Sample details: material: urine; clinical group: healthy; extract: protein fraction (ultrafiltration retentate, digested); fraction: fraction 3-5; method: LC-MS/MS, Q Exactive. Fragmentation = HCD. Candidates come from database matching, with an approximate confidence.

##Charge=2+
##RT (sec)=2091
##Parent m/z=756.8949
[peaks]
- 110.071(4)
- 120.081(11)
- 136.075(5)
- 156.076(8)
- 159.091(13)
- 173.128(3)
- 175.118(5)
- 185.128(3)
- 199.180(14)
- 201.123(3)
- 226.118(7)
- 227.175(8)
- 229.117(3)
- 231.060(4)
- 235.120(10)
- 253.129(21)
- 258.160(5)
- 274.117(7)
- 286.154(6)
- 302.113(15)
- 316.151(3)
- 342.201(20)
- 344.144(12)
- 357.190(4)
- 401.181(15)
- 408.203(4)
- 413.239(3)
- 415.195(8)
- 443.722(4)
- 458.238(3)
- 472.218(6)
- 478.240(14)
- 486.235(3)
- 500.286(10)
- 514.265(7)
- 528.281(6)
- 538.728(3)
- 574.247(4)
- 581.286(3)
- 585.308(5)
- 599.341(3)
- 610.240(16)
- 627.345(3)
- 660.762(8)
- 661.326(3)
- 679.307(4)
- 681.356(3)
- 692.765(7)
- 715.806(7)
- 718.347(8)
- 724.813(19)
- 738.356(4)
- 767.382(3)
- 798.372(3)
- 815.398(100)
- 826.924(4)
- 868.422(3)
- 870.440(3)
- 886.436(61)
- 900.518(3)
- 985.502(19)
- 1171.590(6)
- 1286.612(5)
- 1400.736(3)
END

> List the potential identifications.
1. LLDWVAPGPSTGSGR | 0.99

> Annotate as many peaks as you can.
y(9) at 815.40 | y(10) at 886.44 | b(3) at 342.20 | y(11) at 985.50 | int DW at 302.11 | int DWV at 401.18 | a(2) at 199.18 | imm. W at 159.09 | a(4) at 500.29 | b(2) at 227.18 | y(8) at 718.35 | int LDW at 415.20 | int LDWV at 514.27 | int APG at 226.12 | int DW-CO at 274.12 | b(4) at 528.28 | int DWVA at 472.22 | int WV at 286.15 | y(12) at 1171.59 | y(13) at 1286.61 | int WV-CO at 258.16 | y(1) at 175.12 | y(9)^2 at 408.20 | int WVA at 357.19 | y(10)^2 at 443.72 | b(5) at 627.35 | y(10)-H2O at 868.42 | y(9)-NH3 at 798.37 | int LD at 229.12 | int LD-CO at 201.12 | y(7) at 661.33

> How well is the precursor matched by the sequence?
The error is +1.3 ppm relative to the theoretical m/z of 756.8939.

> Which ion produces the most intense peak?
Peak at m/z 815.398, assigned y(9): the last 9 residues (PGPSTGSGR), charge 1+.

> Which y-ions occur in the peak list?
y1, y7, y8, y9, y10, y11, y12 and y13.